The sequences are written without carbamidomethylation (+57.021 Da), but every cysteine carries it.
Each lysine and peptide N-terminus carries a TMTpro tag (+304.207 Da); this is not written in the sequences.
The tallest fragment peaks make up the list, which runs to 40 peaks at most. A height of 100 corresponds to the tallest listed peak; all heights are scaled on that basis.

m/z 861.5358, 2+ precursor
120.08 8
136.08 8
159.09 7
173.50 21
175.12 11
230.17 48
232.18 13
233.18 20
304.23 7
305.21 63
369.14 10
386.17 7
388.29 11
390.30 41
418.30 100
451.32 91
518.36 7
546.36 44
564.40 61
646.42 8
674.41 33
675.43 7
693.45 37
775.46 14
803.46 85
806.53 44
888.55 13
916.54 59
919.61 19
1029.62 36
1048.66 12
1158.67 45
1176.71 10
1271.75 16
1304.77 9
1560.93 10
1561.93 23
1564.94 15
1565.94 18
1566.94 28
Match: LQQEILELK
How sure: very high
Modified residues: only the fixed ones | Formula: C66[13C]14H138N14[15N]4O22 | Calculated monoisotopic mass: 1721.0584 Da | Precursor error: -0.8 ppm | Matched intensity: 77% | Taxon: Rattus norvegicus | Observed mass: 1721.057 Da | Residues whose order the peaks leave open: none
Identified fragments: whole tag at 305.21, internal-QQE at 386.17, a1 at 390.30, b1 at 418.30, y1 at 451.32, a2 at 518.36, b2 at 546.36, y2 at 564.40, a3 at 646.42, b3 at 674.41, y3-H2O at 675.43, y3 at 693.45, a4 at 775.46, b4 at 803.46, y4 at 806.53, a5 at 888.55, b5 at 916.54, y5 at 919.61, b6 at 1029.62, y6 at 1048.66, b7 at 1158.67, y7 at 1176.71, b8 at 1271.75, y8 at 1304.77

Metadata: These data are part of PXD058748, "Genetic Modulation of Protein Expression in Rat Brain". Source organism: Rattus norvegicus. Experimental condition: material: whole brain. Protease for the digest: trypsin. How were the spectra acquired? On Orbitrap Fusion, using HCD.